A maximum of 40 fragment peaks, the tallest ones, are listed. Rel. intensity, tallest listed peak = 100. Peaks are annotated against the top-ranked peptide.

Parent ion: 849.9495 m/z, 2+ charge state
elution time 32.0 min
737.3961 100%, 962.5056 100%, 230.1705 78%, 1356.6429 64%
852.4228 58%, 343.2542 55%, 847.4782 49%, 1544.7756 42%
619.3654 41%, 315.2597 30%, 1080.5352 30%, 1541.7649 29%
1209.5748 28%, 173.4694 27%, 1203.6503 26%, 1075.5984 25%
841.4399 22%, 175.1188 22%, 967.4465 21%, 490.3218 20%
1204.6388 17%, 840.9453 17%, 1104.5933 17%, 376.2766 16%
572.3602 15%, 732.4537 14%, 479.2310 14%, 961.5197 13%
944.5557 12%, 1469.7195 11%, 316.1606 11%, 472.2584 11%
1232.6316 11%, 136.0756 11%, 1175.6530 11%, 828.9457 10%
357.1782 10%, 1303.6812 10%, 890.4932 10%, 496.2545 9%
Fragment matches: 737.40 y6, 962.51 b6, 230.17 cleaved tag, 1356.64 y11, 852.42 y7, 343.25 b1, 847.48 b5, 619.37 b3, 315.26 a1, 1080.54 y9, 1209.57 y10, 1203.65 b8, 1075.60 b7, 841.44 precursor-NH3^2, 175.12 y1, 967.45 y8, 490.32 b2, 840.95 precursor-H2O^2, 732.45 b4, 479.23 y4-NH3, 316.16 y3-NH3, 136.08 Y immonium, 1175.65 a8, 357.18 internal DLQ, 496.25 y4
Leading candidate: [TMT6plex]-LFELDDLQYGTR - 0.99
Chemical formula: C74[13C]4H120N17[15N]O24; Calculated monoisotopic mass: 1697.8827 Da; Bonds covered: 9 of 11; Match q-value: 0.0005; Species: Chlamydomonas reinhardtii; Observed mass: 1697.884 Da

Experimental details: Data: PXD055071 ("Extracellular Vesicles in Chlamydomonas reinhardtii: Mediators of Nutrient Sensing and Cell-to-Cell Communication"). This one is from Chlamydomonas reinhardtii. Sample conditions: material: extracellular vesicles from culture medium. Proteins were digested with trypsin. Mass spectrometer: Orbitrap Fusion. Fragmentation method: HCD.